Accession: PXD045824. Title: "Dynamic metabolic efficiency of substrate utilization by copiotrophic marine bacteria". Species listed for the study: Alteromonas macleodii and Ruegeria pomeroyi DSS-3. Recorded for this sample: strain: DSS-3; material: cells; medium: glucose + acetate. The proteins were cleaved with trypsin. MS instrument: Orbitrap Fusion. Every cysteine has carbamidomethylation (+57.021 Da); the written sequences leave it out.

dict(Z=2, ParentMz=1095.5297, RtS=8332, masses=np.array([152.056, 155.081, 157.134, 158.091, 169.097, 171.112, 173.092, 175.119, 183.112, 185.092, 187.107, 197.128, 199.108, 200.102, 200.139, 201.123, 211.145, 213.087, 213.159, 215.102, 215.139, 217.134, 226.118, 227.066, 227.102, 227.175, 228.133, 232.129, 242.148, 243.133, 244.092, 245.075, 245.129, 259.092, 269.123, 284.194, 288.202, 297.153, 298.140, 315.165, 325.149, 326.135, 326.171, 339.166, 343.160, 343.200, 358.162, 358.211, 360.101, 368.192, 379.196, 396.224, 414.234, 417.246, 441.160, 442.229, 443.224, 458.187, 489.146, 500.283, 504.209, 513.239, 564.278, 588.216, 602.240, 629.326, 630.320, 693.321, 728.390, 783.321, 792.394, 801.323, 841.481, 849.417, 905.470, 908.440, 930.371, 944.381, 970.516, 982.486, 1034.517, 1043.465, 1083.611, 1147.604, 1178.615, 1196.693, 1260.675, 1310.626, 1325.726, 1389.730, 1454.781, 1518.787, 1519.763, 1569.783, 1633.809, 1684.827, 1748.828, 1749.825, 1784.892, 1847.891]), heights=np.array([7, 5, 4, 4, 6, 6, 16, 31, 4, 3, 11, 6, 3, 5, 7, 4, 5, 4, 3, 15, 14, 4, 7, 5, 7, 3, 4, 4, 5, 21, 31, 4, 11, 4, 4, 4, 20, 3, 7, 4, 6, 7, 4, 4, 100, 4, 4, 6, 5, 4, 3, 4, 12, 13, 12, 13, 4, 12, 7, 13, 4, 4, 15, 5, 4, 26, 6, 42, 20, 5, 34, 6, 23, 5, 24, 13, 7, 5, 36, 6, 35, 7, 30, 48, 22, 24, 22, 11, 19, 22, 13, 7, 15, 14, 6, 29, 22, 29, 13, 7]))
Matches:
  VDQVDDEELLELVEM(+15.99)EIR 0.99
Modified residues: oxidation on M15; Molecular formula: C92H152N22O37S; Theoretical neutral mass: 2189.0409 Da; Mass error: +1.8 ppm; Matched intensity: 72%; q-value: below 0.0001; Protein match: Elongation factor Tu (tuf1, Q5LMR5); Species: Ruegeria pomeroyi; Observed mass: 2189.045 Da
Explained peaks: {"b3": 343.160, "y9": 1147.604, "y5": 693.321, "y8-CH4SO": 970.516, "y8": 1034.517, "y6": 792.394, "internal-DQ": 244.092, "y1": 175.119, "y14 isotope": 1749.825, "y14-CH4SO": 1684.827, "y5-CH4SO": 629.326, "y10-CH4SO": 1196.693, "y7": 905.470, "y7-CH4SO": 841.481, "y14": 1748.828, "y10": 1260.675, "y11": 1389.730, "internal-EL": 243.133, "y2": 288.202, "y6-CH4SO": 728.390, "y11-CH4SO": 1325.726, "b2": 215.102, "y4": 564.278, "internal-EL-CO": 215.139, "b4": 442.229, "y3": 417.246, "y4-CH4SO": 500.283, "a4": 414.234, "internal-DQVD": 458.187, "a2": 187.107, "b9": 1043.465, "internal-DDEE": 489.146, "y12": 1518.787, "b8": 930.371, "y15": 1847.891, "internal-QV-CO": 200.139, "b3-NH3": 326.135, "b3-H2O": 325.149, "y13": 1633.809, "b7": 801.323, "internal-DDE": 360.101, "b7-H2O": 783.321, "internal-DE-H2O": 227.066, "a3": 315.165, "internal-EE": 259.092, "y1-NH3": 158.091, "internal-QV": 228.133, "internal-DE": 245.075, "internal-LL": 227.175, "internal-LV": 213.159}